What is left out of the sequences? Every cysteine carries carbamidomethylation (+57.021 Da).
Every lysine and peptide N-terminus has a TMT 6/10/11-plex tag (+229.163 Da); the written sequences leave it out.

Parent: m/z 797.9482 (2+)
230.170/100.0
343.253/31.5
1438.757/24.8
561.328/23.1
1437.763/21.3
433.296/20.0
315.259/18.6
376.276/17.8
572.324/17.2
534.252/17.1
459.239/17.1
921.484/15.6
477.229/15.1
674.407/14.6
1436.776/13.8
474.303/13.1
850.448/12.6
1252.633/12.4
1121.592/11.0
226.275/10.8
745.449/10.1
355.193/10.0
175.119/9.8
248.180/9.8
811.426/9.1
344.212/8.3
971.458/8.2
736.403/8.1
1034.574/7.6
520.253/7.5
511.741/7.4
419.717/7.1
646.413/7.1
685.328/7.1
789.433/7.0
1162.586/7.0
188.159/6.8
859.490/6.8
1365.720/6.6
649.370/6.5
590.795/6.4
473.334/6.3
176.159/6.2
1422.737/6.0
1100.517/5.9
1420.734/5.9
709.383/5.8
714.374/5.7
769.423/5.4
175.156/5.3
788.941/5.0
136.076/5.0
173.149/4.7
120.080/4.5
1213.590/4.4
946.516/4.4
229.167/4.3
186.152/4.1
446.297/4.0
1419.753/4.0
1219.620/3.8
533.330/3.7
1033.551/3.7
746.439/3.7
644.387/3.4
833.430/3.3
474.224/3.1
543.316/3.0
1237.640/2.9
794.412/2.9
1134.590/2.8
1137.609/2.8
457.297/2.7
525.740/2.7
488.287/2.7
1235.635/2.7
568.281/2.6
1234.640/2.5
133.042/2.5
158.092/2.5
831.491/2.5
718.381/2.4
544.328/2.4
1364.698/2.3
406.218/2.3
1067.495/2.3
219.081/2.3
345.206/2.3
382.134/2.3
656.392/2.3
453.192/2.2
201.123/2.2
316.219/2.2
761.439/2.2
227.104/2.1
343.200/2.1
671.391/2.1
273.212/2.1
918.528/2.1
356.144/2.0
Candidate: LMSLANSSEGK
Conf.: 99%
Next best: -
PTMs: only the fixed ones
Chemical formula: C62[13C]8H121N15[15N]2O22S
Monoisotopic mass: 1593.8802 Da
Error: +1.0 ppm
Cleavages seen: 10 of 10
Protein match: Thyroid receptor-interacting protein 11 (TRIP11, Q15643)
Location: 1768-1778
Species: Homo sapiens
Observed mass: 1593.882 Da
Order not shown by the fragments: none
Identified fragments: [(230.170, "cleaved tag"), (315.259, "a1"), (343.253, "b1"), (376.276, "y1"), (433.296, "y2"), (446.297, "a2"), (474.303, "b2"), (533.330, "a3"), (543.316, "b3-H2O"), (544.328, "y3-H2O"), (561.328, "b3"), (646.413, "a4"), (649.370, "y4"), (656.392, "b4-H2O"), (674.407, "b4"), (718.381, "y5-H2O"), (736.403, "y5"), (745.449, "b5"), (788.941, "precursor-H2O(2+)"), (789.433, "precursor-NH3(2+)"), (831.491, "a6"), (833.430, "y6-NH3"), (850.448, "y6"), (859.490, "b6"), (918.528, "a7"), (921.484, "y7"), (946.516, "b7"), (1033.551, "b8"), (1034.574, "y8"), (1121.592, "y9"), (1162.586, "b9"), (1219.620, "b10"), (1234.640, "y10-H2O"), (1235.635, "y10-H2O 13C"), (1252.633, "y10")]

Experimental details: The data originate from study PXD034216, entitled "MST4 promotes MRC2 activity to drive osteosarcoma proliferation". Material from Homo sapiens was analysed. The sample: strain: SaOS-2; material: osteosarcoma cells; tmt mix: MST4 overexpression and empty vector control, three replicates each. Digestion of the proteins employed trypsin. Recorded with HCD fragmentation (instrument: Orbitrap Fusion).